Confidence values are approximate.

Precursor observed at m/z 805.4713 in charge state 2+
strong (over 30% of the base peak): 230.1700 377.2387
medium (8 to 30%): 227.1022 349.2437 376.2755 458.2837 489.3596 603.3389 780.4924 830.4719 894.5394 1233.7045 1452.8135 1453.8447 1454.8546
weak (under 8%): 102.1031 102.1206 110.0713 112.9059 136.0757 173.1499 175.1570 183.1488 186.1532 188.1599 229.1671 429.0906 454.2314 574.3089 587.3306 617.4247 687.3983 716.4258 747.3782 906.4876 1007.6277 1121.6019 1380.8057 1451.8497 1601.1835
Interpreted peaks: y(1) = 376.2755, y(2) = 489.3596, y(3) = 617.4247, y(4) = 780.4924, y(5) = 894.5394, y(6) = 1007.6277, y(8) = 1233.7045, b(1) = 377.2387, b(3) = 603.3389, b(4) = 716.4258, b(5) = 830.4719, b(7) = 1121.6019, a(1) = 349.2437, int PELN = 454.2314, immonium Y = 136.0757
Best match: (+229.16)-FPELNYQLK(+229.16), probability 0.99
Formula: C71[13C]8H122N14[15N]2O19
Theoretical neutral mass: 1608.9281 Da
Precursor error: -0.0 ppm
Matched intensity: 45%
Bonds covered: 7 of 8
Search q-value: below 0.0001
Taxon: Rattus norvegicus
Observed mass: 1608.928 Da

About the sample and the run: Sample species: Rattus norvegicus. Digest: trypsin. Measurements were performed with LTQ Orbitrap Elite as the instrument.